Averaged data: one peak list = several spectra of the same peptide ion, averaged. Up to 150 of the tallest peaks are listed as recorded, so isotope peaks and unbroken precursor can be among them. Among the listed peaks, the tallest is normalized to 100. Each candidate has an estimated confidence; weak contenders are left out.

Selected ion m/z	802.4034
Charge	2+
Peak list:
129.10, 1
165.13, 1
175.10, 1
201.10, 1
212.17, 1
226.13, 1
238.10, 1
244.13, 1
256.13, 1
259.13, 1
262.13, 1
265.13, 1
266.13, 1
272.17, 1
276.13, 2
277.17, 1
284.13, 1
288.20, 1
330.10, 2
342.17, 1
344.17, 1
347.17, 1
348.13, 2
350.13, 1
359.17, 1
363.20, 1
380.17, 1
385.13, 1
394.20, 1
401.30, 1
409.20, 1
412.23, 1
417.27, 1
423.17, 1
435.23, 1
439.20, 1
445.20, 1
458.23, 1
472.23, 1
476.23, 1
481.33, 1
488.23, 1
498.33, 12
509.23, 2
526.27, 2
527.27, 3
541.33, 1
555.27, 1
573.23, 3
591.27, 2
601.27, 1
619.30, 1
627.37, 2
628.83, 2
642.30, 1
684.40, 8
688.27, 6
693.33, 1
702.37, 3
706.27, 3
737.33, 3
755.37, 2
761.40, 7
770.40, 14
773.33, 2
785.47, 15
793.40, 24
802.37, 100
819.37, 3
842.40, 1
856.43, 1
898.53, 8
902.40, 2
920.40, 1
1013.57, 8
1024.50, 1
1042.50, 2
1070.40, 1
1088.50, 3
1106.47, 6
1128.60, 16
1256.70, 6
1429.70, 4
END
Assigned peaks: KD internal = 244.13; ITG internal = 272.17; y2 = 288.20; b3-H2O = 330.10; b3 = 348.13; y3 = 401.30; DDIT internal = 445.20; b4 = 476.23; y4-NH3 = 481.33; y4 = 498.33; b5-H2O = 573.23; b5 = 591.27; y5 = 627.37; y11++ = 628.83; y6 = 684.40; b6-H2O = 688.27; y12-H2O++ = 693.33; y12++ = 702.37; b6 = 706.27; b7-CH4SO = 755.37; parent-CH4SO++ = 770.40; y7 = 785.47; parent-H2O++ = 793.40; b7 = 819.37; y8 = 898.53; b8-H2O = 902.40; b8 = 920.40; y9 = 1013.57; b10-H2O = 1088.50; b10 = 1106.47; y10 = 1128.60; y11 = 1256.70; b13 = 1429.70
Proposed peptide: EAM[+15.9949]KDDITGEPLIR (near certain)
Matched intensity: 53% | Bonds covered: 12 of 13 | Protein match: Adenylate kinase 2, mitochondrial (Ak2, P29410) | Organism: Rattus norvegicus

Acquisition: This one is from Rattus norvegicus. The fragments were produced by CID.